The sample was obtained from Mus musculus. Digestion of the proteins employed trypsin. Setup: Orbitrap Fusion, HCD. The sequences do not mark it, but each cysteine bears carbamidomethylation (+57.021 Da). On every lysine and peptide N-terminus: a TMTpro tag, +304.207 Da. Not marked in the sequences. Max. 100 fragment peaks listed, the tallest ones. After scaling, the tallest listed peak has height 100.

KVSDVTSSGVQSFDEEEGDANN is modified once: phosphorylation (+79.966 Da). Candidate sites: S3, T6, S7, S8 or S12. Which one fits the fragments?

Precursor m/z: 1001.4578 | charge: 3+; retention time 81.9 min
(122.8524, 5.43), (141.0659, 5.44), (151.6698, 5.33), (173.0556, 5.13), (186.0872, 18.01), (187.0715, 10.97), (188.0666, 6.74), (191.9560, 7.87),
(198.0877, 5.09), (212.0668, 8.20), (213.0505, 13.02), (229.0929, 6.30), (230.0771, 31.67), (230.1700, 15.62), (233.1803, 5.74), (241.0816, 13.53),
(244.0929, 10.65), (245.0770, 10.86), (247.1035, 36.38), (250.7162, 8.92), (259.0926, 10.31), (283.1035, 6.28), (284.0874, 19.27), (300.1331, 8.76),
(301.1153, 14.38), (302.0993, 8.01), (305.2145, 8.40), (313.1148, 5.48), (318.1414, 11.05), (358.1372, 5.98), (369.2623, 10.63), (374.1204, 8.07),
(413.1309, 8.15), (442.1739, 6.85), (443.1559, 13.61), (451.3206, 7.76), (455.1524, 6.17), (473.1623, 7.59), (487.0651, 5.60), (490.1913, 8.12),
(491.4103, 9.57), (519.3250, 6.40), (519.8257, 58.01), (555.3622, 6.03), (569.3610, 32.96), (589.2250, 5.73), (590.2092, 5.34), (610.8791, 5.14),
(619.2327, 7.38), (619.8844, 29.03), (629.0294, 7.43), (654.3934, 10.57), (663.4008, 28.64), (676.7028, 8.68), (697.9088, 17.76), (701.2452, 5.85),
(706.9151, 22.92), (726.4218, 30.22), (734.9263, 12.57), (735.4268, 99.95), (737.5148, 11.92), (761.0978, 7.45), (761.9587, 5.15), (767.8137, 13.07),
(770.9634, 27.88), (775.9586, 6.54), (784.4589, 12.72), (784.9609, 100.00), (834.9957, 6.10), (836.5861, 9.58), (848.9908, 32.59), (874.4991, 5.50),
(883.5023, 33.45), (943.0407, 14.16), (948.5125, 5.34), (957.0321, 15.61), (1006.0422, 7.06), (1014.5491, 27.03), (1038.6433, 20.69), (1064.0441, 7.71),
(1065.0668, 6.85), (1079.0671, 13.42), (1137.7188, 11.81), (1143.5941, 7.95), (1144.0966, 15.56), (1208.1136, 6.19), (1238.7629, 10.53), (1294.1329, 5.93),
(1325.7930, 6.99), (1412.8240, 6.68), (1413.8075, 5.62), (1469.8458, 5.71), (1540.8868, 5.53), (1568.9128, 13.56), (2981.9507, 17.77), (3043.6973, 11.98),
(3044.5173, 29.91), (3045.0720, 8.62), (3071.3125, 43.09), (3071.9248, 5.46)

The evidence from b9++ at 735.4268, b10++ at 784.9609 and b11++ at 848.9908 fits S12 and not S8. S12, not S7, is consistent with b9++ at 735.4268, b10++ at 784.9609 and b11++ at 848.9908. What is seen for b9++ at 735.4268, b10++ at 784.9609 and b11++ at 848.9908 fits S12 and does not fit T6. The site of modification is S12; the peptide is KVSDVTSSGVQS[+79.9663]FDEEEGDANN.

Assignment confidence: 0.99
Labelled peaks:
173.0556 → int. GD
186.0872 → int. AN
187.0715 → int. EG
229.0929 → y2-H2O
230.0771 → y2-NH3
241.0816 → int. EE-H2O
244.0929 → int. GDA
245.0770 → int. DE
247.1035 → y2
259.0926 → int. EE
284.0874 → int. EGD-H2O
300.1331 → y3-H2O
301.1153 → y3-NH3
302.0993 → int. EGD
305.2145 → cleaved tag
318.1414 → y3
358.1372 → int. GDAN
369.2623 → b1++
374.1204 → int. DEE
473.1623 → y5-NH3
490.1913 → y5
519.8257 → b4++
569.3610 → b5++
610.8791 → b6-H2O++
619.2327 → y6
619.8844 → b6++
654.3934 → b7-H2O++
663.4008 → b7++
697.9088 → b8-H2O++
706.9151 → b8++
726.4218 → b9-H2O++
735.4268 → b9++
737.5148 → b1
775.9586 → b10-H2O++
784.9609 → b10++
836.5861 → b2
848.9908 → b11++
883.5023 → b12-H3PO4++
957.0321 → b13-H3PO4++
1014.5491 → b14-H3PO4++
1038.6433 → b4
1079.0671 → b15-H3PO4++
1137.7188 → b5
1143.5941 → b16-H3PO4++
1144.0966 → b16-H3PO4++ iso1
1208.1136 → b17-H3PO4++
1238.7629 → b6
1294.1329 → b19-H3PO4++
1325.7930 → b7
1412.8240 → b8
1469.8458 → b9
1568.9128 → b10